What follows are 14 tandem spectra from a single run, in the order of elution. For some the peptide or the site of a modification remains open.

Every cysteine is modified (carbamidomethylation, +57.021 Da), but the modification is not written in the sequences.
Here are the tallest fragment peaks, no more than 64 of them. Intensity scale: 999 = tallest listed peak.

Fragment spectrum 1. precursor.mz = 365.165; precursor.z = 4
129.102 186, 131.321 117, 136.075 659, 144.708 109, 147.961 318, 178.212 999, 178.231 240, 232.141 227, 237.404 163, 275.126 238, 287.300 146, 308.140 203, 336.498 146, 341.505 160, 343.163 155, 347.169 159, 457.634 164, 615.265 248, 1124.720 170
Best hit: HHEYYLHMDGR
Confidence: fairly high, 90%
Other possibilities: -
Chemical formula: C64H88N20O18S
Calculated monoisotopic mass: 1456.6306 Da
Explained intensity: 36%
Taxon: Homo sapiens
Observed mass: 1456.631 Da
Identified fragments:
mz,ion
136.075,Imm-Y
232.141,y(2)
275.126,b(2)
308.140,y(5)^2
347.169,y(3)
615.265,y(5)

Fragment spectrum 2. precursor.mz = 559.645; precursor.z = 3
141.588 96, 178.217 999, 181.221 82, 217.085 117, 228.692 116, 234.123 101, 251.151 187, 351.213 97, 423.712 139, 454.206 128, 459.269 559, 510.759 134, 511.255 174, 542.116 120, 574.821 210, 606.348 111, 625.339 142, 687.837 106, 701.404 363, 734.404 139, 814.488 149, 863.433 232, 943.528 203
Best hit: LHNQLQELK[GG]GNIR
Confidence: fairly high, 90%
Other possibilities: -
Chemical formula: C71H121N25O22
Calculated monoisotopic mass: 1675.9118 Da
Explained intensity: 44%
Taxon: Homo sapiens
Observed mass: 1675.913 Da
Identified fragments:
mz,ion
251.151,b(2)
351.213,y(5)^2
423.712,b(7)-NH3^2
459.269,y(4)
701.404,y(5)
734.404,b(6)
814.488,y(6)
863.433,b(7)
943.528,y(7)

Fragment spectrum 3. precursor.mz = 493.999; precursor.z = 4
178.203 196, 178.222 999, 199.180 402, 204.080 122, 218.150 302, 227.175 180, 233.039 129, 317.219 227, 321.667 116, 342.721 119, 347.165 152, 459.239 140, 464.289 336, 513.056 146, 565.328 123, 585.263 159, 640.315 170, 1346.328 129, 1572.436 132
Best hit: CAK[GG]CLHPLANETFVAK
Confidence: fairly high, 90%
Other possibilities: -
Chemical formula: C85H137N25O25S2
Calculated monoisotopic mass: 1971.9659 Da
Explained intensity: 30%
Taxon: Homo sapiens
Observed mass: 1971.967 Da
Identified fragments:
mz,ion
204.080,a(2)
218.150,y(2)
317.219,y(3)
464.289,y(4)
565.328,y(5)
640.315,b(10)^2

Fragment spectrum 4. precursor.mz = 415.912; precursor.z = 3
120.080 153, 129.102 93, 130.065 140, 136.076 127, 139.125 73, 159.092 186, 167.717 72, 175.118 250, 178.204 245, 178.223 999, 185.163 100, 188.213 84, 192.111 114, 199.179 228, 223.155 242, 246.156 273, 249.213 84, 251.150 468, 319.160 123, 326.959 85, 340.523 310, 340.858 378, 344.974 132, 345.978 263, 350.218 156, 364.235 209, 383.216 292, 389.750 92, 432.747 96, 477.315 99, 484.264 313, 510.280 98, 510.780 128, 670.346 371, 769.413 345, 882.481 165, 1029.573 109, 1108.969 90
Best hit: LLHLVWTHAR
Confidence: high, 99%
Other possibilities: -
Chemical formula: C59H92N18O12
Calculated monoisotopic mass: 1244.7142 Da
Explained intensity: 50%
Taxon: Homo sapiens
Observed mass: 1244.714 Da
Identified fragments:
mz,ion
159.092,Imm-W
175.118,y(1)
192.111,y(3)^2
199.179,a(2)
246.156,y(2)
340.523,y(8)^3
340.858,y(8)^3 M+1
350.218,int(HLV)
364.235,b(3)
383.216,y(3)
432.747,y(7)-H2O^2
477.315,b(4)
484.264,y(4)
510.280,y(8)^2
670.346,y(5)
769.413,y(6)
882.481,y(7)

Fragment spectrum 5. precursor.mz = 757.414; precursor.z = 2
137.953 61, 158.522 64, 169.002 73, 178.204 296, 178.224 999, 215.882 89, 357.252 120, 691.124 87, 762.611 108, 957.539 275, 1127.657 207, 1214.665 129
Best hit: ADLSGITK[GG]EQPLK
Confidence: fairly high, 90%
Other possibilities: -
Chemical formula: C65H112N18O23
Calculated monoisotopic mass: 1512.8148 Da
Explained intensity: 29%
Taxon: Bos taurus
Observed mass: 1512.813 Da
Identified fragments:
mz,ion
357.252,y(3)
957.539,y(7)
1127.657,y(9)
1214.665,y(10)

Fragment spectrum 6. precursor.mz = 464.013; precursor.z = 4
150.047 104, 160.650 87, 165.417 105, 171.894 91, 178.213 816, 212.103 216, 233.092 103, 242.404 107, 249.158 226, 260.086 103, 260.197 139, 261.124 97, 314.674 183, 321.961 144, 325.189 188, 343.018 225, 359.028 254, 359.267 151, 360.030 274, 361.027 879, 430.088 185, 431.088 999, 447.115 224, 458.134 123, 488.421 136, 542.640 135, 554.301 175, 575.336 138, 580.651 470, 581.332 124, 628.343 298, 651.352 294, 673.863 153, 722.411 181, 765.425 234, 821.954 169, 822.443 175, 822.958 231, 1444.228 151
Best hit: LPNLGKHEK[GG]FSEVLK
Confidence: low, 55%
Other possibilities: LPNLGK[GG]HEKFSEVLK [low, 45%]
Taxon: Homo sapiens
Observed mass: 1852.023 Da
Identified fragments (first sequence):
mz,ion
260.197,y(2)
325.189,b(3)
359.267,y(3)
575.336,y(5)
580.651,y(14)^3
722.411,y(6)
821.954,y(13)^2

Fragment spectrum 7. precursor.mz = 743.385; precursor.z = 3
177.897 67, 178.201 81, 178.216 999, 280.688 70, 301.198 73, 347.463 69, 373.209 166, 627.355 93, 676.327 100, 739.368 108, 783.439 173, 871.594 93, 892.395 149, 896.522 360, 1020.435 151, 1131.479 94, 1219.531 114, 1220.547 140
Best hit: LGPK[GG]SSVLIAQQTDTSDPEK
Confidence: fairly high, 90%
Other possibilities: -
Chemical formula: C94H158N26O36
Calculated monoisotopic mass: 2227.1332 Da
Explained intensity: 42%
Taxon: Homo sapiens
Observed mass: 2227.133 Da
Identified fragments:
mz,ion
373.209,y(3)
676.327,y(6)
783.439,b(7)
892.395,y(8)
896.522,b(8)
1020.435,y(9)
1131.479,y(10)-NH3
1219.531,y(11)

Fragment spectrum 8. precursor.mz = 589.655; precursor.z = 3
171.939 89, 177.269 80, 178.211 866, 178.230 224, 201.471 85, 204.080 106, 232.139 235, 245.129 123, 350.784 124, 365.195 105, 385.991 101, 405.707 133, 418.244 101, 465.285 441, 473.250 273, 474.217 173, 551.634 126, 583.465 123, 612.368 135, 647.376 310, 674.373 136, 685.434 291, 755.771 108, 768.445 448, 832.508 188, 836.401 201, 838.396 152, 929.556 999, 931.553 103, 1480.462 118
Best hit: ACK[GG]AVGHPFVIQLGR
Confidence: fairly high, 90%
Other possibilities: -
Chemical formula: C78H127N25O20S
Calculated monoisotopic mass: 1765.9410 Da
Explained intensity: 53%
Taxon: Homo sapiens
Observed mass: 1765.943 Da
Identified fragments:
mz,ion
204.080,a(2)
232.139,y(2)
245.129,int(PF)
365.195,int(AVGH)
465.285,y(8)^2
474.217,b(3)
647.376,y(12)^2
685.434,y(6)
768.445,y(13)^2
832.508,y(7)
838.396,b(7)
929.556,y(8)

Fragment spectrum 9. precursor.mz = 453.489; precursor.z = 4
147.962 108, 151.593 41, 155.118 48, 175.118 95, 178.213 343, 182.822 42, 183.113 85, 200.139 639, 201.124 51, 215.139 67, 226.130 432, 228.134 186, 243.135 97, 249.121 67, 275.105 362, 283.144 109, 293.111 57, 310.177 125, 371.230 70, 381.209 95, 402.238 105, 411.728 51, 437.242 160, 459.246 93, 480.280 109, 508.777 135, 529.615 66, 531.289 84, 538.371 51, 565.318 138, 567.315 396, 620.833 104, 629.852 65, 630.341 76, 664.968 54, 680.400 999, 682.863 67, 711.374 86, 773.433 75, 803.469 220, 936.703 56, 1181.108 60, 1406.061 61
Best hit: IEFYELDKK[GG]ENIR
Confidence: medium, 80%
Other possibilities: IEFYELDK[GG]KENIR [very low, 15%]
Taxon: Homo sapiens
Observed mass: 1809.927 Da
Identified fragments (first sequence):
mz,ion
175.118,y(1)
215.139,a(2)
243.135,b(2)
402.238,y(3)
508.777,y(7)^2
531.289,y(4)
565.318,y(8)^2
620.833,y(9)-H2O^2
629.852,y(9)^2
711.374,y(10)^2
773.433,y(5)

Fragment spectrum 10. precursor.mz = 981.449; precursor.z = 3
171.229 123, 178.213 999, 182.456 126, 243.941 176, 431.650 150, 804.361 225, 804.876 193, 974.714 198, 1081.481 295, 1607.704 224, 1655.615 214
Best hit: NSSK[GG]VTESASVMPSQDVSGSEDTFPNK
Confidence: low, 60%
Other possibilities: -
Observed mass: 2941.325 Da
Identified fragments:
mz,ion
804.361,y(15)^2
1081.481,y(10)
1607.704,y(15)

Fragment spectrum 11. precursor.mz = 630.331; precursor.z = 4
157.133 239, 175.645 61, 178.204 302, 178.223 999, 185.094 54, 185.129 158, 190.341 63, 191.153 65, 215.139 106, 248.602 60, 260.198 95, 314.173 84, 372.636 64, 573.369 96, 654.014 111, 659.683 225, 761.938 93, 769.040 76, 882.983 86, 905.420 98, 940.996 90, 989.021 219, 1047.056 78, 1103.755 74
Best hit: ALELDPDNETYKSNLK[GG]IAELK
Confidence: low, 50%
Other possibilities: ALELDPDNETYK[GG]SNLKIAELK [low, 40%]
Taxon: Homo sapiens
Observed mass: 2517.295 Da
Identified fragments (first sequence):
mz,ion
157.133,a(2)
185.129,b(2)
260.198,y(2)
314.173,b(3)
573.369,y(5)
659.683,y(16)^3
882.983,y(14)^2
989.021,y(16)^2

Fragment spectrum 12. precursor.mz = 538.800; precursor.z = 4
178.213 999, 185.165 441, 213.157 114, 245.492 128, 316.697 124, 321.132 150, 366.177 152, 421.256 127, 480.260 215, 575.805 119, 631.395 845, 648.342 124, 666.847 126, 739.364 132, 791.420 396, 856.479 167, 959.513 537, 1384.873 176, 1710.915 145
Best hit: IVVEHIIM[Oxidation]K[GG]PACPLFVR
Confidence: fairly high, 90%
Other possibilities: -
Chemical formula: C98H162N26O24S2
Calculated monoisotopic mass: 2151.1697 Da
Explained intensity: 54%
Taxon: Homo sapiens
Observed mass: 2151.171 Da
Identified fragments:
mz,ion
185.165,a(2)
213.157,b(2)
366.177,int(VEH)
421.256,y(3)
480.260,y(8)^2
631.395,y(5)
791.420,y(6)
959.513,y(8)

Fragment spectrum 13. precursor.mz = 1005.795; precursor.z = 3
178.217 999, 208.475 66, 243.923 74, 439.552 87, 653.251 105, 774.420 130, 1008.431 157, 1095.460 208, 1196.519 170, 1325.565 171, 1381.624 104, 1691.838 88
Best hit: TETSIK[GG]TEDDFPVIETSNQLTCGCR
Confidence: fairly high, 90%
Other possibilities: -
Chemical formula: C123H199N35O49S2
Calculated monoisotopic mass: 3014.3597 Da
Explained intensity: 39%
Taxon: Homo sapiens
Observed mass: 3014.363 Da
Identified fragments:
mz,ion
653.251,y(5)
1008.431,y(8)
1095.460,y(9)
1196.519,y(10)
1325.565,y(11)
1381.624,b(11)

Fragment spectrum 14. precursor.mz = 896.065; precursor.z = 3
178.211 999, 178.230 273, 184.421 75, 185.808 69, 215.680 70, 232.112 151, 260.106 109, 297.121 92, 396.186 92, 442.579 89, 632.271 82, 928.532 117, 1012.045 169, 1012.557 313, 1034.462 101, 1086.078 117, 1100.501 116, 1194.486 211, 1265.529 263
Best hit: CVNNYQGMLK[GG]VACAEEWQESR
Confidence: low, 60%
Other possibilities: -
Observed mass: 2685.173 Da
Identified fragments:
mz,ion
232.112,a(2)
260.106,b(2)
1034.462,y(8)
1194.486,y(9)
1265.529,y(10)

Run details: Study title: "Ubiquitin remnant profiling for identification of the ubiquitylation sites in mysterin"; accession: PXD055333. The sample under study is from Homo sapiens. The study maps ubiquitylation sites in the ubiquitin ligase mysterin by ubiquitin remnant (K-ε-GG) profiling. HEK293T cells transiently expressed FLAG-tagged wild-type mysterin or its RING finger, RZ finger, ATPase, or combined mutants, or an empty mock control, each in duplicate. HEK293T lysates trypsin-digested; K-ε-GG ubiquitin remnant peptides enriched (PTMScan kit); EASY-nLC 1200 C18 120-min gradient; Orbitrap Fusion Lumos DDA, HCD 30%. Conditions of this sample: strain: HEK293T; material: cells; extract: K-ε-GG ubiquitin remnant peptide enrichment. Cleavage enzyme: trypsin. Instrument and fragmentation method: Orbitrap Fusion Lumos, HCD.